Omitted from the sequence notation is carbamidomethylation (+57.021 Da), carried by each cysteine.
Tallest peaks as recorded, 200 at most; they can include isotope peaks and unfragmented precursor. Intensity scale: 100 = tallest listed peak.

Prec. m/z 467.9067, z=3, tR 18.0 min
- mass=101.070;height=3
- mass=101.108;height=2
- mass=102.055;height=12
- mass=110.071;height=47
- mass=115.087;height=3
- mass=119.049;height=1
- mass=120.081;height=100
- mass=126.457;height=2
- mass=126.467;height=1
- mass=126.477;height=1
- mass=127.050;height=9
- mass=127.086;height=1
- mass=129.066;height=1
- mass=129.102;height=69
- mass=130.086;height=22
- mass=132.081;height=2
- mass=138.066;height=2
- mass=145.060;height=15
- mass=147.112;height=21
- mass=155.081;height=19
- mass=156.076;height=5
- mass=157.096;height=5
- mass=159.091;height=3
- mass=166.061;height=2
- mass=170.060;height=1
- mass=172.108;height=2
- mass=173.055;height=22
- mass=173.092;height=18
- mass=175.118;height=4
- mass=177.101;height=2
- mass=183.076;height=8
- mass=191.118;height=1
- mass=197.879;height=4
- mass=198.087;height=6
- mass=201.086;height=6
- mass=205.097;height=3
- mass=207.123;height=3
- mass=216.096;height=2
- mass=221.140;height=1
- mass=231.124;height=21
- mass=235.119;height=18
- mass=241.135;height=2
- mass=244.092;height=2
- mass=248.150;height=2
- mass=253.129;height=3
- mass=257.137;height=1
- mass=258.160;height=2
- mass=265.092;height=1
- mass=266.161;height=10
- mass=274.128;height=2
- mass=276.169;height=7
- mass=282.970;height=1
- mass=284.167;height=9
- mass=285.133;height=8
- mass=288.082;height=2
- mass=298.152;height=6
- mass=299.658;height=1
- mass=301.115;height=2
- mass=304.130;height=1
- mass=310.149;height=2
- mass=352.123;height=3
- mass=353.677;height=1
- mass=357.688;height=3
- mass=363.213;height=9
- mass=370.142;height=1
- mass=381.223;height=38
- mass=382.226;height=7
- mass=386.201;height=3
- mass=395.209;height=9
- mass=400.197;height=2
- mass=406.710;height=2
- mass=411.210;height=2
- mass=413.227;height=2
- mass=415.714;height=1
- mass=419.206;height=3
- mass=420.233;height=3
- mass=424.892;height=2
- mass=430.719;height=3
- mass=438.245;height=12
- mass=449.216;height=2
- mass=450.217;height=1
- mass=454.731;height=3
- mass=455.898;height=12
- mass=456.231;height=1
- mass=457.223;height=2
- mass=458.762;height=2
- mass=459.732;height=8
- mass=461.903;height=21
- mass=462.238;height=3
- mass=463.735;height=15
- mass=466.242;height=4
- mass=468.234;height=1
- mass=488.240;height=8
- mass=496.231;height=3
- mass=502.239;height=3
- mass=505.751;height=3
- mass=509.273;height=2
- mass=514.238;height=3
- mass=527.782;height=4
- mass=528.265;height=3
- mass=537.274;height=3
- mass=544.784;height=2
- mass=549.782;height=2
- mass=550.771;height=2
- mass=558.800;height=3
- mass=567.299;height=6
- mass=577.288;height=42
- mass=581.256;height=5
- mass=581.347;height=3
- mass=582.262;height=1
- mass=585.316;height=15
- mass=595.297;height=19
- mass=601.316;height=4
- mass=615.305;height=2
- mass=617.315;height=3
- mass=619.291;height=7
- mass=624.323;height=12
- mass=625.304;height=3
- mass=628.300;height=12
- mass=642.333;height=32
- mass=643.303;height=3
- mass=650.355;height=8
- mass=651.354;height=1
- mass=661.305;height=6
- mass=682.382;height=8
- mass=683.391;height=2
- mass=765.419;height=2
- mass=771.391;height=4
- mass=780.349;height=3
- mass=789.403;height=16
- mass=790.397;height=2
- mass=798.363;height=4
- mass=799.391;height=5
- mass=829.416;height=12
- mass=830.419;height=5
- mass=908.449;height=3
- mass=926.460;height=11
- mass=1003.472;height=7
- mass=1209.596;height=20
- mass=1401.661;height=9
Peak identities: 147.112 -> y1 | 381.223 -> y3 | 191.118 -> y3^2+ | 438.245 -> y4 | 585.316 -> y5 | 642.333 -> y6 | 789.403 -> y7 | 395.209 -> y7^2+ | 926.460 -> y8 | 463.735 -> y8^2+ | 527.782 -> y9^2+ | 601.316 -> y10^2+ | 424.892 -> y11^3+ | 201.086 -> b2 | 628.300 -> b11^2+ | 129.102 -> y1-18 | 130.086 -> y1-17 | 266.161 -> y2-18 | 363.213 -> y3-18 | 420.233 -> y4-18 | 625.304 -> y6-17 | 183.076 -> b2-18 | 595.297 -> b5-18 | 298.152 -> b5-18^2+ | 799.391 -> b7-18 | 400.197 -> b7-18^2+ | 1003.472 -> b9-18 | 502.239 -> b9-18^2+ | 550.771 -> b10-18^2+ | 619.291 -> b11-18^2+ | 102.055 -> a1 | 173.092 -> a2 | 461.903 -> precursor-18^3+ | 127.086 -> internal-GP-28 | 155.081 -> internal-GP | 177.101 -> internal-FG-28 | 205.097 -> internal-FG | 207.123 -> internal-PH-28 | 235.119 -> internal-PH | 257.137 -> internal-HF-28 | 276.169 -> internal-FK | 285.133 -> internal-HF | 413.227 -> internal-FKH | 101.108 -> imm. K | 110.071 -> imm. H | 120.081 -> imm. F | 382.226 -> y3 M+1 | 462.238 -> precursor-18^3+ M+1
Candidate sequences:
1. EAFKHFGFGPHK: 0.99
Mods: none; Elemental formula: C68H92N18O15; Monoisotopic mass: 1400.6990 Da; Mass error: -0.5 ppm; Backbone bonds with an ion: 10 of 11; Order not shown by the fragments: P10-H11

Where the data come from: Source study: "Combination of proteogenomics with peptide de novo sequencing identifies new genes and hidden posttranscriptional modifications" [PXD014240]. The sample was sourced from Sordaria macrospora. Recorded for this sample: strain: R19027 (wild type); genotype: wild type; genome: PRJNA391581; material: mycelium; time: 7 days; medium: BMM liquid medium; method: trypsin digestion, pH 8. The peptides result from digestion with trypsin.